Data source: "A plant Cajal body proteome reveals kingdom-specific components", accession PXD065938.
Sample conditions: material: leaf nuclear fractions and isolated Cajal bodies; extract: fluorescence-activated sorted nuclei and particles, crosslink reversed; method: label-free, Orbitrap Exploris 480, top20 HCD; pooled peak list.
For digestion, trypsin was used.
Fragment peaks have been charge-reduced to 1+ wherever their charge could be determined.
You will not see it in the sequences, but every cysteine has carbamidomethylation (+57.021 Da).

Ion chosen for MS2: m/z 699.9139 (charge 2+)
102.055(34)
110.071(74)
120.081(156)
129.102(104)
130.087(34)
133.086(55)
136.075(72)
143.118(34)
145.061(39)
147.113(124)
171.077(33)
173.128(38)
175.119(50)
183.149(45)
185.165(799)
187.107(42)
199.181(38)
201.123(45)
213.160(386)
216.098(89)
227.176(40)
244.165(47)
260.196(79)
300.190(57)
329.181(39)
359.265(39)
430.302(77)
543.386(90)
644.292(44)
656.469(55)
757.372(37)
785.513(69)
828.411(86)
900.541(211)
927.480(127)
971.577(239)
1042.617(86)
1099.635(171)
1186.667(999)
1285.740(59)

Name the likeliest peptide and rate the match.
- IVSGAADEILAVLK - 0.99

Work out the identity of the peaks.
147.11 (y1) | 260.20 (y2) | 359.27 (y3) | 430.30 (y4) | 543.39 (y5) | 656.47 (y6) | 785.51 (y7) | 900.54 (y8) | 971.58 (y9) | 1042.62 (y10) | 1099.64 (y11) | 1186.67 (y12) | 1285.74 (y13) | 213.16 (b2) | 300.19 (b3) | 129.10 (y1-H2O) | 130.09 (y1-NH3) | 185.17 (a2) | 145.06 (int. SG) | 187.11 (int. VS) | 199.18 (int. IL-CO) | 216.10 (int. SGA) | 227.18 (int. IL) | 102.06 (imm(E))

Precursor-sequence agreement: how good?
The m/z calculates to 699.9138, so the error is +0.2 ppm.

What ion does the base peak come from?
The m/z 1186.667 peak is y12, meaning the last 12 residues (SGAADEILAVLK), charge 1+.

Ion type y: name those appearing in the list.
y1, y2, y3, y4, y5, y6, y7, y8, y9, y10, y11, y12 and y13.